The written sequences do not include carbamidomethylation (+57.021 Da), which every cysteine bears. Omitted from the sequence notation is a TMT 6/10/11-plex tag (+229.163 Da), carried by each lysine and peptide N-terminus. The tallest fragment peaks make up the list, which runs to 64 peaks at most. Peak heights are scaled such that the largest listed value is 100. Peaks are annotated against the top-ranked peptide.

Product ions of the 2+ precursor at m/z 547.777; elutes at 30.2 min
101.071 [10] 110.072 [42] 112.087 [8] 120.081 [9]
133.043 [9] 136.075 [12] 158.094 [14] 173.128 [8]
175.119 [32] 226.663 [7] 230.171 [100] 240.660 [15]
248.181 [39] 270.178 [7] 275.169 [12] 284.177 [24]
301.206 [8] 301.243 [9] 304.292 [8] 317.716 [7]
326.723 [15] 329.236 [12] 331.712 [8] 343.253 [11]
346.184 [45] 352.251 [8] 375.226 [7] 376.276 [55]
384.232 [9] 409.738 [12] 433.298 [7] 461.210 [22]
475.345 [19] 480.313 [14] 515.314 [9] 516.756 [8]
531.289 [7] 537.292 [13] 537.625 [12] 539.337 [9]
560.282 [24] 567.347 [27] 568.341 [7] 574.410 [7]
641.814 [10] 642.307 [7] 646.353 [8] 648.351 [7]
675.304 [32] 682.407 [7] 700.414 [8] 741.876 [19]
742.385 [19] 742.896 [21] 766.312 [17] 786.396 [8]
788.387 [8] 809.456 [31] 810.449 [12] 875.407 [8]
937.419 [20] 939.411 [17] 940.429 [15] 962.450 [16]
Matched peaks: {"175.119": "y1 +R", "766.312": "y6", "329.236": "b1 +V", "515.314": "b2 +W", "646.353": "b3 +M", "158.094": "y1-NH3", "301.243": "a1", "112.087": "immonium R-NH3", "133.043": "immonium C(cam)", "230.171": "whole tag"}
Candidate: VWMCGGR
Match probability: 90%
Other candidates: none
Modifications: only the fixed ones
Chemical formula: C44[13C]4H76N13[15N]O11S2
Monoisotopic mass: 1093.5364 Da
Protein: Polypeptide N-acetylgalactosaminyltransferase 10 (Galnt10, Q925R7)
Precursor neutral mass: 1093.539 Da

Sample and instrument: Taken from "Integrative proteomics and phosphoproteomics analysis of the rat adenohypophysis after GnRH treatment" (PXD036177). The sample was prepared from Rattus norvegicus. Experimental condition: material: adenohypophysis; multiplexed conditions: negative control and GnRH (gonadorelin) treated. The proteins were cleaved with trypsin. MS2 spectra: HCD, acquired on Q Exactive HF.